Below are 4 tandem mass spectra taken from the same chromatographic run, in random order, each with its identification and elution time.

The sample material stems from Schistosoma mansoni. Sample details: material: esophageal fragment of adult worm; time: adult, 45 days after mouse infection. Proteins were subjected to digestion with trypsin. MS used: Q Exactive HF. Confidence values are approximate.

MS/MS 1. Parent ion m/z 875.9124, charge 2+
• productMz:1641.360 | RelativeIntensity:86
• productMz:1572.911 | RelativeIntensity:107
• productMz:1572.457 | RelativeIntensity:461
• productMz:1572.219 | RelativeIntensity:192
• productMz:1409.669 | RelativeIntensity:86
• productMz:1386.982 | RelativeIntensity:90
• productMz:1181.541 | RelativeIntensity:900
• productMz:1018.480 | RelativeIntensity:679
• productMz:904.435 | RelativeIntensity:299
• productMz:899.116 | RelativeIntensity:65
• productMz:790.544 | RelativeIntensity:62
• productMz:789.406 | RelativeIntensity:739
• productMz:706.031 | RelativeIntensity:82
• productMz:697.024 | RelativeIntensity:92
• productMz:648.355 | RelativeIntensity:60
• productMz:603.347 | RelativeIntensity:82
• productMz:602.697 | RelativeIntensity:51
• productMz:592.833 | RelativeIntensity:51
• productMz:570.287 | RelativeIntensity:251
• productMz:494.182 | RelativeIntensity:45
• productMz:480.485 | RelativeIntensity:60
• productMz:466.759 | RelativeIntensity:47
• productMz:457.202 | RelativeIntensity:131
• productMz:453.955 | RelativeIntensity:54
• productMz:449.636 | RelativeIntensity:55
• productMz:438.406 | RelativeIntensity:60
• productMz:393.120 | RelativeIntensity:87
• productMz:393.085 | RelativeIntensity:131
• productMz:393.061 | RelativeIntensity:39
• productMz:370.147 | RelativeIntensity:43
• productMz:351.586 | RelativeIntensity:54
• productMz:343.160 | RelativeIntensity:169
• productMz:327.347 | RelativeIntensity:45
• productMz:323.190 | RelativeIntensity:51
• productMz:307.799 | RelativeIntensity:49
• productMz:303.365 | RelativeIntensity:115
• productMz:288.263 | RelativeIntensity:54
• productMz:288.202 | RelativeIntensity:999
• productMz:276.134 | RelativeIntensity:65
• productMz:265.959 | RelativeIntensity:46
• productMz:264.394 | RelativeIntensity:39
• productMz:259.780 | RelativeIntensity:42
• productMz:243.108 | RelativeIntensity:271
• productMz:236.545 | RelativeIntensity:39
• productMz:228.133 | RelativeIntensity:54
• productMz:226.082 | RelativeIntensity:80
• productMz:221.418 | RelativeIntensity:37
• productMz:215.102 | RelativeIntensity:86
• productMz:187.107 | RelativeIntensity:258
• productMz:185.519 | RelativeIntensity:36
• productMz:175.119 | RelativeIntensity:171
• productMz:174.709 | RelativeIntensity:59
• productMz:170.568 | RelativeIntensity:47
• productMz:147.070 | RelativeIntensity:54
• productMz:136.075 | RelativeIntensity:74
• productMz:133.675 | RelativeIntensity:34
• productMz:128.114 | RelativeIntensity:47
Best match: DVQNLYNN[Deamidated]GETVDLR (99%)
Labelled peaks:
• productMz:1641.360 | RelativeIntensity:86 | ion:n/a
• productMz:1572.911 | RelativeIntensity:107 | ion:n/a
• productMz:1572.457 | RelativeIntensity:461 | ion:n/a
• productMz:1572.219 | RelativeIntensity:192 | ion:n/a
• productMz:1409.669 | RelativeIntensity:86 | ion:n/a
• productMz:1386.982 | RelativeIntensity:90 | ion:n/a
• productMz:1181.541 | RelativeIntensity:900 | ion:y10
• productMz:1018.480 | RelativeIntensity:679 | ion:y9
• productMz:904.435 | RelativeIntensity:299 | ion:y8
• productMz:899.116 | RelativeIntensity:65 | ion:n/a
• productMz:790.544 | RelativeIntensity:62 | ion:n/a
• productMz:789.406 | RelativeIntensity:739 | ion:y7
• productMz:706.031 | RelativeIntensity:82 | ion:n/a
• productMz:697.024 | RelativeIntensity:92 | ion:n/a
• productMz:648.355 | RelativeIntensity:60 | ion:n/a
• productMz:603.347 | RelativeIntensity:82 | ion:y5
• productMz:602.697 | RelativeIntensity:51 | ion:n/a
• productMz:592.833 | RelativeIntensity:51 | ion:n/a
• productMz:570.287 | RelativeIntensity:251 | ion:b5
• productMz:494.182 | RelativeIntensity:45 | ion:n/a
• productMz:480.485 | RelativeIntensity:60 | ion:n/a
• productMz:466.759 | RelativeIntensity:47 | ion:n/a
• productMz:457.202 | RelativeIntensity:131 | ion:b4
• productMz:453.955 | RelativeIntensity:54 | ion:n/a
• productMz:449.636 | RelativeIntensity:55 | ion:n/a
• productMz:438.406 | RelativeIntensity:60 | ion:n/a
• productMz:393.120 | RelativeIntensity:87 | ion:n/a
• productMz:393.085 | RelativeIntensity:131 | ion:n/a
• productMz:393.061 | RelativeIntensity:39 | ion:n/a
• productMz:370.147 | RelativeIntensity:43 | ion:n/a
• productMz:351.586 | RelativeIntensity:54 | ion:n/a
• productMz:343.160 | RelativeIntensity:169 | ion:b3
• productMz:327.347 | RelativeIntensity:45 | ion:n/a
• productMz:323.190 | RelativeIntensity:51 | ion:n/a
• productMz:307.799 | RelativeIntensity:49 | ion:n/a
• productMz:303.365 | RelativeIntensity:115 | ion:n/a
• productMz:288.263 | RelativeIntensity:54 | ion:n/a
• productMz:288.202 | RelativeIntensity:999 | ion:y2
• productMz:276.134 | RelativeIntensity:65 | ion:n/a
• productMz:265.959 | RelativeIntensity:46 | ion:n/a
• productMz:264.394 | RelativeIntensity:39 | ion:n/a
• productMz:259.780 | RelativeIntensity:42 | ion:n/a
• productMz:243.108 | RelativeIntensity:271 | ion:QN internal
• productMz:236.545 | RelativeIntensity:39 | ion:n/a
• productMz:228.133 | RelativeIntensity:54 | ion:VQ internal
• productMz:226.082 | RelativeIntensity:80 | ion:n/a
• productMz:221.418 | RelativeIntensity:37 | ion:n/a
• productMz:215.102 | RelativeIntensity:86 | ion:b2
• productMz:187.107 | RelativeIntensity:258 | ion:a2
• productMz:185.519 | RelativeIntensity:36 | ion:n/a
• productMz:175.119 | RelativeIntensity:171 | ion:y1
• productMz:174.709 | RelativeIntensity:59 | ion:n/a
• productMz:170.568 | RelativeIntensity:47 | ion:n/a
• productMz:147.070 | RelativeIntensity:54 | ion:n/a
• productMz:136.075 | RelativeIntensity:74 | ion:imm. Y
• productMz:133.675 | RelativeIntensity:34 | ion:n/a
• productMz:128.114 | RelativeIntensity:47 | ion:n/a
Recorded at 54.7 min

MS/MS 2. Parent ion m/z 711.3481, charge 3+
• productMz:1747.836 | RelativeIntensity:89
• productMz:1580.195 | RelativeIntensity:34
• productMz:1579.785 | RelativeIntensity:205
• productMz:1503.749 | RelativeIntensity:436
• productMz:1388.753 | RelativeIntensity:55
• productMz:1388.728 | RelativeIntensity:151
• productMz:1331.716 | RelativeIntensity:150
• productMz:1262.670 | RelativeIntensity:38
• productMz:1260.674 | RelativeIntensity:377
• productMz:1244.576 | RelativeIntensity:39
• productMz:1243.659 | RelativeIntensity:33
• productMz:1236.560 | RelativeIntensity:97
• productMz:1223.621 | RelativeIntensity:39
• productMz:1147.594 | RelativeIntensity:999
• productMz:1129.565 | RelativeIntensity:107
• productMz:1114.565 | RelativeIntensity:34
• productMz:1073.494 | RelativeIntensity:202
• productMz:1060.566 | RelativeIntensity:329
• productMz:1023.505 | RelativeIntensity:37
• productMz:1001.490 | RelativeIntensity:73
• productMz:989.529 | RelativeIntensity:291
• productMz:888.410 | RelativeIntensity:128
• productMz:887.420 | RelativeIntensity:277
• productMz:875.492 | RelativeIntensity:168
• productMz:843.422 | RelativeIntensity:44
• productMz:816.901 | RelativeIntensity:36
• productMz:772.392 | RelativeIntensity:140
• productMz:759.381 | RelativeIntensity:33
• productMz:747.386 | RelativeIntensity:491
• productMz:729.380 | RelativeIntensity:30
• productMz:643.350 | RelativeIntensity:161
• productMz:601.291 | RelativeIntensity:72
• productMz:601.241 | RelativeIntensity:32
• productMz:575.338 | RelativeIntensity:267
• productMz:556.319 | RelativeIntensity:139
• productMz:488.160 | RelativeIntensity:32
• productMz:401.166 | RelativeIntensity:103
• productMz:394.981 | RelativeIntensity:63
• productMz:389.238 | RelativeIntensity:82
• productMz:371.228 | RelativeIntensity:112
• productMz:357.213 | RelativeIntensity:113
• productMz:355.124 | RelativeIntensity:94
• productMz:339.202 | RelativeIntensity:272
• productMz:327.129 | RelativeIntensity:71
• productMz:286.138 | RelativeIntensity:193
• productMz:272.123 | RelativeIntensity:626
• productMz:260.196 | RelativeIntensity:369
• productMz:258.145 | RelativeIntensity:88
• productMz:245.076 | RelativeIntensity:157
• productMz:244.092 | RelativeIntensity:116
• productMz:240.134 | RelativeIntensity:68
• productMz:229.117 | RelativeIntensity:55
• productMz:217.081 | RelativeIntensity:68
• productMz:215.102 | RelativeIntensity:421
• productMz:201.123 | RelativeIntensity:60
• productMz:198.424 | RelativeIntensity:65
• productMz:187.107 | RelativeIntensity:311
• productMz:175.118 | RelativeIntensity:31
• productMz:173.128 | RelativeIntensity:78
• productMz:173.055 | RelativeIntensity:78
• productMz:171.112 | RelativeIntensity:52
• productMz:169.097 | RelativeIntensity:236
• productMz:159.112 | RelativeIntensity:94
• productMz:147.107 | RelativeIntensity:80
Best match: VDGLDEN[Deamidated]GALSANKGDSVELK (95%)
Labelled peaks:
• productMz:1747.836 | RelativeIntensity:89 | ion:y17
• productMz:1580.195 | RelativeIntensity:34 | ion:n/a
• productMz:1579.785 | RelativeIntensity:205 | ion:n/a
• productMz:1503.749 | RelativeIntensity:436 | ion:y15
• productMz:1388.753 | RelativeIntensity:55 | ion:n/a
• productMz:1388.728 | RelativeIntensity:151 | ion:y14
• productMz:1331.716 | RelativeIntensity:150 | ion:y13
• productMz:1262.670 | RelativeIntensity:38 | ion:n/a
• productMz:1260.674 | RelativeIntensity:377 | ion:y12
• productMz:1244.576 | RelativeIntensity:39 | ion:n/a
• productMz:1243.659 | RelativeIntensity:33 | ion:y12-NH3
• productMz:1236.560 | RelativeIntensity:97 | ion:n/a
• productMz:1223.621 | RelativeIntensity:39 | ion:n/a
• productMz:1147.594 | RelativeIntensity:999 | ion:y11
• productMz:1129.565 | RelativeIntensity:107 | ion:y11-H2O
• productMz:1114.565 | RelativeIntensity:34 | ion:n/a
• productMz:1073.494 | RelativeIntensity:202 | ion:n/a
• productMz:1060.566 | RelativeIntensity:329 | ion:y10
• productMz:1023.505 | RelativeIntensity:37 | ion:n/a
• productMz:1001.490 | RelativeIntensity:73 | ion:n/a
• productMz:989.529 | RelativeIntensity:291 | ion:y9
• productMz:888.410 | RelativeIntensity:128 | ion:n/a
• productMz:887.420 | RelativeIntensity:277 | ion:n/a
• productMz:875.492 | RelativeIntensity:168 | ion:y8
• productMz:843.422 | RelativeIntensity:44 | ion:n/a
• productMz:816.901 | RelativeIntensity:36 | ion:y16++
• productMz:772.392 | RelativeIntensity:140 | ion:n/a
• productMz:759.381 | RelativeIntensity:33 | ion:n/a
• productMz:747.386 | RelativeIntensity:491 | ion:y7
• productMz:729.380 | RelativeIntensity:30 | ion:y7-H2O
• productMz:643.350 | RelativeIntensity:161 | ion:n/a
• productMz:601.291 | RelativeIntensity:72 | ion:n/a
• productMz:601.241 | RelativeIntensity:32 | ion:n/a
• productMz:575.338 | RelativeIntensity:267 | ion:y5
• productMz:556.319 | RelativeIntensity:139 | ion:n/a
• productMz:488.160 | RelativeIntensity:32 | ion:n/a
• productMz:401.166 | RelativeIntensity:103 | ion:DGLD internal
• productMz:394.981 | RelativeIntensity:63 | ion:n/a
• productMz:389.238 | RelativeIntensity:82 | ion:y3
• productMz:371.228 | RelativeIntensity:112 | ion:y3-H2O
• productMz:357.213 | RelativeIntensity:113 | ion:n/a
• productMz:355.124 | RelativeIntensity:94 | ion:n/a
• productMz:339.202 | RelativeIntensity:272 | ion:n/a
• productMz:327.129 | RelativeIntensity:71 | ion:n/a
• productMz:286.138 | RelativeIntensity:193 | ion:DGL internal
• productMz:272.123 | RelativeIntensity:626 | ion:b3
• productMz:260.196 | RelativeIntensity:369 | ion:y2
• productMz:258.145 | RelativeIntensity:88 | ion:n/a
• productMz:245.076 | RelativeIntensity:157 | ion:DE internal
• productMz:244.092 | RelativeIntensity:116 | ion:N[Deamidated]GA internal
• productMz:240.134 | RelativeIntensity:68 | ion:n/a
• productMz:229.117 | RelativeIntensity:55 | ion:LD internal
• productMz:217.081 | RelativeIntensity:68 | ion:DE-CO internal
• productMz:215.102 | RelativeIntensity:421 | ion:b2
• productMz:201.123 | RelativeIntensity:60 | ion:LS internal
• productMz:198.424 | RelativeIntensity:65 | ion:n/a
• productMz:187.107 | RelativeIntensity:311 | ion:a2
• productMz:175.118 | RelativeIntensity:31 | ion:n/a
• productMz:173.128 | RelativeIntensity:78 | ion:LS-CO internal
• productMz:173.055 | RelativeIntensity:78 | ion:DG internal
• productMz:171.112 | RelativeIntensity:52 | ion:GL internal
• productMz:169.097 | RelativeIntensity:236 | ion:n/a
• productMz:159.112 | RelativeIntensity:94 | ion:n/a
• productMz:147.107 | RelativeIntensity:80 | ion:n/a
Recorded at 45.5 min

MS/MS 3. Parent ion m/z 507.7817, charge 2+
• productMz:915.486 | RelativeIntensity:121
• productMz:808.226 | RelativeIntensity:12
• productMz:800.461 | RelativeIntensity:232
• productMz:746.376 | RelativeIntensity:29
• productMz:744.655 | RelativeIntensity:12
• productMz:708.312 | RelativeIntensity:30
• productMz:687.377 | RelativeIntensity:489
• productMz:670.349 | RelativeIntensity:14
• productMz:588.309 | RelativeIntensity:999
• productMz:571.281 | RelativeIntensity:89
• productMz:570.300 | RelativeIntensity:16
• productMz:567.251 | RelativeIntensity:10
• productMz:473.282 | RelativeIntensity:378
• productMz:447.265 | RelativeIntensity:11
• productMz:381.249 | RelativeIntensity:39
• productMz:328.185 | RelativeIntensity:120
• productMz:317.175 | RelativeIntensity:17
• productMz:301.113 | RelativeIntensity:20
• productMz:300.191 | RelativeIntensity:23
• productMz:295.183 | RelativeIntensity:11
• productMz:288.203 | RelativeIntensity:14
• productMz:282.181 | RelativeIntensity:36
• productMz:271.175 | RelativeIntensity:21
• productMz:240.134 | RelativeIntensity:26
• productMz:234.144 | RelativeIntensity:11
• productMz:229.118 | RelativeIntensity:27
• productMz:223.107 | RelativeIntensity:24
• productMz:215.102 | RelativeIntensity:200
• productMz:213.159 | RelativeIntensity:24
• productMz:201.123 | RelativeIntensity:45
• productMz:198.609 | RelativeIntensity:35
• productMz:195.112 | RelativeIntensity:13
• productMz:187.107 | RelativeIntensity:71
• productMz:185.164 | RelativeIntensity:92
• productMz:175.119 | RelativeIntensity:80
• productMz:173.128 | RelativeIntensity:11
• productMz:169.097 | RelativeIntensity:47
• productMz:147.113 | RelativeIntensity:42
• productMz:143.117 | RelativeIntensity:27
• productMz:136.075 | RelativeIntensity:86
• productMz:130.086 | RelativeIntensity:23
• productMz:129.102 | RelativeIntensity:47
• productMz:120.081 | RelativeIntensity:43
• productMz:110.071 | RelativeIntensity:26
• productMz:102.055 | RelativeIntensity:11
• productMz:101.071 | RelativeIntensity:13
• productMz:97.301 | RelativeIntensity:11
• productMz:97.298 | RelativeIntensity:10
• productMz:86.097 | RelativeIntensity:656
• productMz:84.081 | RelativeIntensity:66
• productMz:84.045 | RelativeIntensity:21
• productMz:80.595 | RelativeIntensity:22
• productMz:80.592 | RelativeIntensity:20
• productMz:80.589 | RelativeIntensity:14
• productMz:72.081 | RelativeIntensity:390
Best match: VDLVN[Deamidated]GQIR (99%)
Labelled peaks:
• productMz:915.486 | RelativeIntensity:121 | ion:y8
• productMz:808.226 | RelativeIntensity:12 | ion:n/a
• productMz:800.461 | RelativeIntensity:232 | ion:y7
• productMz:746.376 | RelativeIntensity:29 | ion:n/a
• productMz:744.655 | RelativeIntensity:12 | ion:n/a
• productMz:708.312 | RelativeIntensity:30 | ion:n/a
• productMz:687.377 | RelativeIntensity:489 | ion:y6
• productMz:670.349 | RelativeIntensity:14 | ion:y6-NH3
• productMz:588.309 | RelativeIntensity:999 | ion:y5
• productMz:571.281 | RelativeIntensity:89 | ion:y5-NH3
• productMz:570.300 | RelativeIntensity:16 | ion:n/a
• productMz:567.251 | RelativeIntensity:10 | ion:n/a
• productMz:473.282 | RelativeIntensity:378 | ion:y4
• productMz:447.265 | RelativeIntensity:11 | ion:n/a
• productMz:381.249 | RelativeIntensity:39 | ion:n/a
• productMz:328.185 | RelativeIntensity:120 | ion:b3
• productMz:317.175 | RelativeIntensity:17 | ion:n/a
• productMz:301.113 | RelativeIntensity:20 | ion:N[Deamidated]GQ internal
• productMz:300.191 | RelativeIntensity:23 | ion:a3
• productMz:295.183 | RelativeIntensity:11 | ion:n/a
• productMz:288.203 | RelativeIntensity:14 | ion:y2
• productMz:282.181 | RelativeIntensity:36 | ion:n/a
• productMz:271.175 | RelativeIntensity:21 | ion:y2-NH3
• productMz:240.134 | RelativeIntensity:26 | ion:n/a
• productMz:234.144 | RelativeIntensity:11 | ion:n/a
• productMz:229.118 | RelativeIntensity:27 | ion:DL internal
• productMz:223.107 | RelativeIntensity:24 | ion:n/a
• productMz:215.102 | RelativeIntensity:200 | ion:b2
• productMz:213.159 | RelativeIntensity:24 | ion:LV internal
• productMz:201.123 | RelativeIntensity:45 | ion:DL-CO internal
• productMz:198.609 | RelativeIntensity:35 | ion:n/a
• productMz:195.112 | RelativeIntensity:13 | ion:n/a
• productMz:187.107 | RelativeIntensity:71 | ion:a2
• productMz:185.164 | RelativeIntensity:92 | ion:LV-CO internal
• productMz:175.119 | RelativeIntensity:80 | ion:y1
• productMz:173.128 | RelativeIntensity:11 | ion:n/a
• productMz:169.097 | RelativeIntensity:47 | ion:n/a
• productMz:147.113 | RelativeIntensity:42 | ion:n/a
• productMz:143.117 | RelativeIntensity:27 | ion:n/a
• productMz:136.075 | RelativeIntensity:86 | ion:n/a
• productMz:130.086 | RelativeIntensity:23 | ion:n/a
• productMz:129.102 | RelativeIntensity:47 | ion:n/a
• productMz:120.081 | RelativeIntensity:43 | ion:n/a
• productMz:110.071 | RelativeIntensity:26 | ion:n/a
• productMz:102.055 | RelativeIntensity:11 | ion:n/a
• productMz:101.071 | RelativeIntensity:13 | ion:imm. Q
• productMz:97.301 | RelativeIntensity:11 | ion:n/a
• productMz:97.298 | RelativeIntensity:10 | ion:n/a
• productMz:86.097 | RelativeIntensity:656 | ion:imm. L/I
• productMz:84.081 | RelativeIntensity:66 | ion:n/a
• productMz:84.045 | RelativeIntensity:21 | ion:imm. Q-NH3
• productMz:80.595 | RelativeIntensity:22 | ion:n/a
• productMz:80.592 | RelativeIntensity:20 | ion:n/a
• productMz:80.589 | RelativeIntensity:14 | ion:n/a
• productMz:72.081 | RelativeIntensity:390 | ion:imm. V
Recorded at 41.0 min

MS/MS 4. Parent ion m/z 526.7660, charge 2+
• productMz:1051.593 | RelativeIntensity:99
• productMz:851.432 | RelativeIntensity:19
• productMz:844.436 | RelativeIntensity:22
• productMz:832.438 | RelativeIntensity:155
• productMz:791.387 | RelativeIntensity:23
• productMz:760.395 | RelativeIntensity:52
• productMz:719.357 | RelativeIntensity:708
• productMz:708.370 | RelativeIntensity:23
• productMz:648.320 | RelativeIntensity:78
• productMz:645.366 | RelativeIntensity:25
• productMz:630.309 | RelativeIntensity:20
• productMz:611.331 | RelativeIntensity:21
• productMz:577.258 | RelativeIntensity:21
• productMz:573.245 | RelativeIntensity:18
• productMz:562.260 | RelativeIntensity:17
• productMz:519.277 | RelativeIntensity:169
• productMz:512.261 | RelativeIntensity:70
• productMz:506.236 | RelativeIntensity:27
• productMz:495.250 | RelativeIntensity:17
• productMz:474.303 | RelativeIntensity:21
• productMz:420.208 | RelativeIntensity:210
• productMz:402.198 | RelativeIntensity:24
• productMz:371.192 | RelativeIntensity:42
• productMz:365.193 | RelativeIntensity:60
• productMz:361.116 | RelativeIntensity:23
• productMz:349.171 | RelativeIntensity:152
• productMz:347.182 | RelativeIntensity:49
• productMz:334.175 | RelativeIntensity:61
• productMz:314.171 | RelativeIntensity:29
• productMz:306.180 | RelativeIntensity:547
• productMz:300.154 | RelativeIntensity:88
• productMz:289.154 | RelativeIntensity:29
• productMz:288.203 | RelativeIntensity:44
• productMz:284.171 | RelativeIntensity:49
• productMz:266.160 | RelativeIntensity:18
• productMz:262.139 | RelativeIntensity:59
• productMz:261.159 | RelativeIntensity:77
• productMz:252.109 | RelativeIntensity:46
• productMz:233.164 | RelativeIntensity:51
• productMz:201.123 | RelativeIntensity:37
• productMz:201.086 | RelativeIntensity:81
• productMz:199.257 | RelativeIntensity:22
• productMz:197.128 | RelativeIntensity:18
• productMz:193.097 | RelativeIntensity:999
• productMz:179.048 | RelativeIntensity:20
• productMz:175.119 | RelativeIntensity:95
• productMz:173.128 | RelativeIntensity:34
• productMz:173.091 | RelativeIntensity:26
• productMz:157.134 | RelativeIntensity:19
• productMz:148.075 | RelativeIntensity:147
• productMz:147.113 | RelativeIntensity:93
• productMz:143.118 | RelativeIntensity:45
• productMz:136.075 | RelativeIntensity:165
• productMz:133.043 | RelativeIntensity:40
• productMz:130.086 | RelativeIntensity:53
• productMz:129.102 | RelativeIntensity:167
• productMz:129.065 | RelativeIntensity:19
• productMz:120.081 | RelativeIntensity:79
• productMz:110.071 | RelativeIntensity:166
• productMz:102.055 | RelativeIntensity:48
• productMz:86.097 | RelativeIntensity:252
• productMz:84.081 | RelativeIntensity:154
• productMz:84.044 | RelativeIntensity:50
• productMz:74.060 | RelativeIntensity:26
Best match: [Carbamidomethyl]-YLAEVASDK (85%) / something else (15%)
Labelled peaks:
• productMz:1051.593 | RelativeIntensity:99 | ion:n/a
• productMz:851.432 | RelativeIntensity:19 | ion:n/a
• productMz:844.436 | RelativeIntensity:22 | ion:n/a
• productMz:832.438 | RelativeIntensity:155 | ion:y8
• productMz:791.387 | RelativeIntensity:23 | ion:b7
• productMz:760.395 | RelativeIntensity:52 | ion:n/a
• productMz:719.357 | RelativeIntensity:708 | ion:y7
• productMz:708.370 | RelativeIntensity:23 | ion:n/a
• productMz:648.320 | RelativeIntensity:78 | ion:y6
• productMz:645.366 | RelativeIntensity:25 | ion:n/a
• productMz:630.309 | RelativeIntensity:20 | ion:y6-H2O
• productMz:611.331 | RelativeIntensity:21 | ion:n/a
• productMz:577.258 | RelativeIntensity:21 | ion:n/a
• productMz:573.245 | RelativeIntensity:18 | ion:n/a
• productMz:562.260 | RelativeIntensity:17 | ion:n/a
• productMz:519.277 | RelativeIntensity:169 | ion:y5
• productMz:512.261 | RelativeIntensity:70 | ion:n/a
• productMz:506.236 | RelativeIntensity:27 | ion:n/a
• productMz:495.250 | RelativeIntensity:17 | ion:n/a
• productMz:474.303 | RelativeIntensity:21 | ion:n/a
• productMz:420.208 | RelativeIntensity:210 | ion:y4
• productMz:402.198 | RelativeIntensity:24 | ion:y4-H2O
• productMz:371.192 | RelativeIntensity:42 | ion:AEVA internal
• productMz:365.193 | RelativeIntensity:60 | ion:n/a
• productMz:361.116 | RelativeIntensity:23 | ion:n/a
• productMz:349.171 | RelativeIntensity:152 | ion:y3
• productMz:347.182 | RelativeIntensity:49 | ion:n/a
• productMz:334.175 | RelativeIntensity:61 | ion:b2
• productMz:314.171 | RelativeIntensity:29 | ion:LAE internal
• productMz:306.180 | RelativeIntensity:547 | ion:a2
• productMz:300.154 | RelativeIntensity:88 | ion:AEV internal
• productMz:289.154 | RelativeIntensity:29 | ion:n/a
• productMz:288.203 | RelativeIntensity:44 | ion:n/a
• productMz:284.171 | RelativeIntensity:49 | ion:n/a
• productMz:266.160 | RelativeIntensity:18 | ion:n/a
• productMz:262.139 | RelativeIntensity:59 | ion:y2
• productMz:261.159 | RelativeIntensity:77 | ion:n/a
• productMz:252.109 | RelativeIntensity:46 | ion:n/a
• productMz:233.164 | RelativeIntensity:51 | ion:n/a
• productMz:201.123 | RelativeIntensity:37 | ion:n/a
• productMz:201.086 | RelativeIntensity:81 | ion:AE internal
• productMz:199.257 | RelativeIntensity:22 | ion:n/a
• productMz:197.128 | RelativeIntensity:18 | ion:n/a
• productMz:193.097 | RelativeIntensity:999 | ion:a1
• productMz:179.048 | RelativeIntensity:20 | ion:n/a
• productMz:175.119 | RelativeIntensity:95 | ion:n/a
• productMz:173.128 | RelativeIntensity:34 | ion:n/a
• productMz:173.091 | RelativeIntensity:26 | ion:AE-CO internal
• productMz:157.134 | RelativeIntensity:19 | ion:n/a
• productMz:148.075 | RelativeIntensity:147 | ion:n/a
• productMz:147.113 | RelativeIntensity:93 | ion:y1
• productMz:143.118 | RelativeIntensity:45 | ion:n/a
• productMz:136.075 | RelativeIntensity:165 | ion:imm. Y
• productMz:133.043 | RelativeIntensity:40 | ion:n/a
• productMz:130.086 | RelativeIntensity:53 | ion:y1-NH3
• productMz:129.102 | RelativeIntensity:167 | ion:y1-H2O
• productMz:129.065 | RelativeIntensity:19 | ion:n/a
• productMz:120.081 | RelativeIntensity:79 | ion:n/a
• productMz:110.071 | RelativeIntensity:166 | ion:n/a
• productMz:102.055 | RelativeIntensity:48 | ion:imm. E
• productMz:86.097 | RelativeIntensity:252 | ion:imm. L/I
• productMz:84.081 | RelativeIntensity:154 | ion:imm. K-NH3
• productMz:84.044 | RelativeIntensity:50 | ion:imm. E-H2O
• productMz:74.060 | RelativeIntensity:26 | ion:n/a
Recorded at 34.0 min